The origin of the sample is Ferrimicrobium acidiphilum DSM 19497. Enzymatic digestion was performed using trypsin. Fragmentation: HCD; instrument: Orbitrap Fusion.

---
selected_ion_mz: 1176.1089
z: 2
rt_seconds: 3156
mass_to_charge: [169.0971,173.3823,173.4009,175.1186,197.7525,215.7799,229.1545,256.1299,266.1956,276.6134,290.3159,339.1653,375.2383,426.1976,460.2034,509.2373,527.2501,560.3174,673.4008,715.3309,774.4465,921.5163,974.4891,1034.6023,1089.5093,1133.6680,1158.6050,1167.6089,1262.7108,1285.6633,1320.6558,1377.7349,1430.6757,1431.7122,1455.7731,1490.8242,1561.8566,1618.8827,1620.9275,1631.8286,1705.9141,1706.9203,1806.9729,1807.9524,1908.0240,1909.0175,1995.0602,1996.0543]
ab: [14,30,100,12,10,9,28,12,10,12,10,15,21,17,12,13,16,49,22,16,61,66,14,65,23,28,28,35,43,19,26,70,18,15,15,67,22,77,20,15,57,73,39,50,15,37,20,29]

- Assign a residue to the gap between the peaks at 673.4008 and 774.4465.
  The distance between the peaks is 101.0457, which fits the residue mass of threonine (T), 101.0477.

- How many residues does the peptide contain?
  Peptide length = 23 residues.

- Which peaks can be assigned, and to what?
  y1 +R	175.1186
y3 +SL	375.2383
y5 +GQ	560.3174
y6 +L	673.4008
y7 +T	774.4465
y8 +F	921.5163
y9 +L	1034.6023
y10 +V	1133.6680
y11 +E	1262.7108
y12 +D	1377.7349
y13 +L	1490.8242
y14 +A	1561.8566
y15 +G	1618.8827
y16 +S	1705.9141
y17 +T	1806.9729
y18 +T	1908.0240
y19 +S	1995.0602
b2 +PA	169.0971
b3 +S	256.1299
b11	974.4891
b12 +D	1089.5093
b4-H2O	339.1653
b5-H2O	426.1976
b6-H2O	527.2501
b8-H2O	715.3309
precursor-NH3 2+	1167.6089
y16 M+1	1706.9203
y19 M+1	1996.0543

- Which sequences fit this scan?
  #1 PASTSTTSGALDEVLFTLGQSLR (very high)

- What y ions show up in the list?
  y1, y3, y5, y6, y7, y8, y9, y10, y11, y12, y13, y14, y15, y16, y17, y18 and y19.

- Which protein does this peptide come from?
  MarR family protein (FEAC_28320, A0A0D8FT45), residues 2 to 24.

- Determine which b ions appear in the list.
  b2, b3, b11 and b12.

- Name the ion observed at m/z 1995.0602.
  m/z 1995.0602 is due to y19, that is, the last 19 residues (STTSGALDEVLFTLGQSLR), charge 1+.